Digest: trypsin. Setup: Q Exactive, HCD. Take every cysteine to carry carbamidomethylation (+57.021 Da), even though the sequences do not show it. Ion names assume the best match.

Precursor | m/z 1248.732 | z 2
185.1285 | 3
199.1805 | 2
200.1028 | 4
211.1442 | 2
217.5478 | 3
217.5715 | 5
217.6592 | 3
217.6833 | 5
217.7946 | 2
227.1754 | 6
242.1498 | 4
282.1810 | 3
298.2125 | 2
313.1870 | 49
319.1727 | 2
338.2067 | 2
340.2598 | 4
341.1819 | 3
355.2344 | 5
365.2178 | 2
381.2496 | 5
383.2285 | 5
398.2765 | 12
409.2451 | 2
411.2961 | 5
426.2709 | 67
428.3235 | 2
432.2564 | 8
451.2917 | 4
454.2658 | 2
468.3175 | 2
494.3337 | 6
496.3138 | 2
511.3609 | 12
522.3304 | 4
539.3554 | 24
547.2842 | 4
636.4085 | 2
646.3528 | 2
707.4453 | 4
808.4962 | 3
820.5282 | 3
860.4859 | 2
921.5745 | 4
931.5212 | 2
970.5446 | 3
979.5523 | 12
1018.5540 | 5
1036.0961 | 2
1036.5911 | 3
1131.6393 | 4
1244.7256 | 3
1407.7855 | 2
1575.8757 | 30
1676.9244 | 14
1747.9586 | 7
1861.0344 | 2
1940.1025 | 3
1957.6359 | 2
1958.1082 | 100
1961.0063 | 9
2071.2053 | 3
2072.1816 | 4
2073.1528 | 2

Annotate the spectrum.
[(319.1727, "y_3 +GSR"), (432.2564, "y_4 +L"), (547.2842, "y_5 +D"), (646.3528, "y_6 +V"), (860.4859, "y_8 +TL"), (931.5212, "y_9 +A"), (1018.5540, "y_10 +S"), (1131.6393, "y_11 +L"), (1244.7256, "y_12 +L"), (1407.7855, "y_13 +Y"), (1575.8757, "y_15 +PA"), (1676.9244, "y_16 +T"), (1747.9586, "y_17 +A"), (1861.0344, "y_18 +L"), (1958.1082, "y_19 +P"), (979.5523, "y_19++"), (1036.0961, "y_20++ +I"), (185.1285, "b_2 +IA"), (313.1870, "b_3 +Q"), (426.2709, "b_4 +L"), (539.3554, "b_5 +I"), (636.4085, "b_6 +P"), (820.5282, "b_8 +LA"), (921.5745, "b_9 +T"), (1940.1025, "y_19-H2O"), (970.5446, "y_19-H2O++"), (409.2451, "b_4-NH3"), (522.3304, "b_5-NH3"), (398.2765, "a_4"), (511.3609, "a_5"), (199.1805, "int LI-CO"), (200.1028, "int AQ"), (211.1442, "int IP"), (227.1754, "int LI"), (242.1498, "int QL"), (282.1810, "int PLA"), (341.1819, "int ATPA"), (355.2344, "int QLI"), (383.2285, "int PLAT"), (1036.5911, "y_20++ isotope")]

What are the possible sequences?
IAQLIPLATPAYLLSATLVDLGSR - confident

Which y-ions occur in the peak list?
y3, y4, y5, y6, y8, y9, y10, y11, y12, y13, y15, y16, y17, y18, y19 and y20.

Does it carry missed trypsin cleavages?
The peptide contains none.